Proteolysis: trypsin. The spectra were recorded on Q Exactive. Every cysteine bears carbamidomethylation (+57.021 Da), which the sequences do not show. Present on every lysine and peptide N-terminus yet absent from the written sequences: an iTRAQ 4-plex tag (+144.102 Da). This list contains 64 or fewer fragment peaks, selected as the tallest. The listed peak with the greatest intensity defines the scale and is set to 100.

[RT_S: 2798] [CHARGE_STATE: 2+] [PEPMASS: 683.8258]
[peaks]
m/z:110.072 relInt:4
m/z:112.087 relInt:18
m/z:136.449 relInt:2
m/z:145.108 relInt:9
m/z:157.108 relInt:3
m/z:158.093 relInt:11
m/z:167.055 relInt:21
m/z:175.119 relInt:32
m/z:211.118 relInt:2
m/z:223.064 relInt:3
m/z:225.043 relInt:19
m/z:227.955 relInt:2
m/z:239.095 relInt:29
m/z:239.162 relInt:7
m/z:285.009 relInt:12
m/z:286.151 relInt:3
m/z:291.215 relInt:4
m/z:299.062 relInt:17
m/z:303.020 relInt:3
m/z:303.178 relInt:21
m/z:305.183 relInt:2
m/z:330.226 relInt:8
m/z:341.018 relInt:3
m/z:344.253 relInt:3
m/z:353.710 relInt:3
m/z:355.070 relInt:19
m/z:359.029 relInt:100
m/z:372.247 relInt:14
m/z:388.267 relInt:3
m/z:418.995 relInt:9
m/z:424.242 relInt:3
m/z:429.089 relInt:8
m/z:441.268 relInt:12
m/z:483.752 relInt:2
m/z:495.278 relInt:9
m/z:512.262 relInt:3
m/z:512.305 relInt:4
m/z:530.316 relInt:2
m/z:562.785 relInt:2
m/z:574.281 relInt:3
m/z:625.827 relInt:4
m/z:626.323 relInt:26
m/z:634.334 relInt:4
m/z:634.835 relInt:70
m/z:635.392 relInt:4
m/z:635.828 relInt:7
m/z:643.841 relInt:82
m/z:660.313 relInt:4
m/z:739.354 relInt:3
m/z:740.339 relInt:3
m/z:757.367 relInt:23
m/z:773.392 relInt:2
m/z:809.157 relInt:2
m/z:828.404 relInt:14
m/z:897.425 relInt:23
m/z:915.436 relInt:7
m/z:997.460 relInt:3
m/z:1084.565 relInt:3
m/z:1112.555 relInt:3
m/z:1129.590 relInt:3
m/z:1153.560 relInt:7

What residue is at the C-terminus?
R (arginine).

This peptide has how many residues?
11 residues in total.

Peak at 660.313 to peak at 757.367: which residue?
The residue matching the gap of 97.054 is proline (P), residue mass 97.053.

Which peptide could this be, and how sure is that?
ARS[+79.9663]APPMEGAR
Confidence: very high, 99%
Next best: none

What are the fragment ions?
175.119 = y1, 303.178 = y3, 660.313 = y6, 757.367 = y7, 828.404 = y8, 372.247 = b2, 157.108 = y1-H2O, 158.093 = y1-NH3, 286.151 = y3-NH3, 739.354 = y7-H2O, 740.339 = y7-NH3, 897.425 = y9-H3PO4, 441.268 = b3-H3PO4, 512.305 = b4-H3PO4, 305.183 = b5-H3PO4(2+), 353.710 = b6-H3PO4(2+), 483.752 = b8-H3PO4(2+), 512.262 = b9-H3PO4(2+), 344.253 = a2, 634.835 = prec-H3PO4(2+), 112.087 = immonium R-NH3, 145.108 = intact tag

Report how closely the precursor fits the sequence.
A theoretical m/z of 683.8246 puts the error at +1.8 ppm.

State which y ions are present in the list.
y1, y3, y6, y7 and y8.